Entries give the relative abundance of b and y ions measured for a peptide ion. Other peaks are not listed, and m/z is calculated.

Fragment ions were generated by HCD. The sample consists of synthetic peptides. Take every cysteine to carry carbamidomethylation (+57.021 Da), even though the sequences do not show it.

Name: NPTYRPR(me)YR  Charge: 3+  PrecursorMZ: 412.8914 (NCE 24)
175.119   7 (y(1)+)
212.103   10 (b(2)+)
303.180   14 (y(4)++)
450.246   3 (b(7)++)
462.762   31 (y(6)++)
513.286   72 (y(7)++)
531.778   7 (b(8)++)
561.812   100 (y(8)++)

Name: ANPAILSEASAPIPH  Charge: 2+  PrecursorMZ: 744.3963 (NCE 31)
156.077   9 (y(1)+)
186.087   17 (b(2)+)
253.130   100 (y(2)+)
283.140   16 (b(3)+)
354.177   47 (b(4)+)
366.214   2 (y(3)+)
463.266   30 (y(4)+)
467.261   21 (b(5)+)
534.303   13 (y(5)+)
580.345   7 (b(6)+)
621.336   10 (y(6)+)
651.856   18 (y(13)++)
667.377   1 (b(7)+)
692.373   14 (y(7)+)
796.420   1 (b(8)+)
821.415   10 (y(8)+)
867.457   2 (b(9)+)
908.447   36 (y(9)+)
1021.531   37 (y(10)+)
1134.615   15 (y(11)+)
1205.652   4 (y(12)+)
1302.705   6 (y(13)+)

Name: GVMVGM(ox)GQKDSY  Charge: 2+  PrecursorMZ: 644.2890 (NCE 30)
157.097   26 (b(2)+)
182.081   40 (y(1)+)
269.113   21 (y(2)+)
288.138   85 (b(3)+)
384.140   2 (y(3)+)
387.206   10 (b(4)+)
422.679   2 (y(7)++)
444.228   3 (b(5)+)
451.190   3 (y(8)++)
500.724   16 (y(9)++)
512.235   28 (y(4)+)
553.752   2 (b(11)++)
566.244   16 (y(10)++)
640.294   3 (y(5)+)
697.315   25 (y(6)+)
776.343   2 (b(8)+)
844.351   15 (y(7)+)
901.372   100 (y(8)+)
904.438   2 (b(9)+)
1000.440   33 (y(9)+)
1019.465   6 (b(10)+)
1106.497   8 (b(11)+)
1131.481   18 (y(10)+)

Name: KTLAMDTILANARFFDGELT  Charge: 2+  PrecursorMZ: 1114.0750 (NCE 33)
120.066   7 (y(1)+)
230.150   37 (b(2)+)
233.150   21 (y(2)+)
343.234   37 (b(3)+)
414.271   64 (b(4)+)
534.241   7 (y(5)+)
545.312   63 (b(5)+)
660.339   100 (b(6)+)
700.390   10 (b(13)++)
761.386   44 (b(7)+)
847.458   23 (b(15)++)
874.470   67 (b(8)+)
904.972   87 (b(16)++)
984.479   34 (y(8)+)
987.554   37 (b(9)+)
998.004   69 (b(18)++)
1054.546   50 (b(19)++)
1055.516   57 (y(9)+)
1058.591   20 (b(10)+)
1169.559   41 (y(10)+)
1240.596   87 (y(11)+)
1353.680   87 (y(12)+)
1466.764   24 (y(13)+)
1567.812   20 (y(14)+)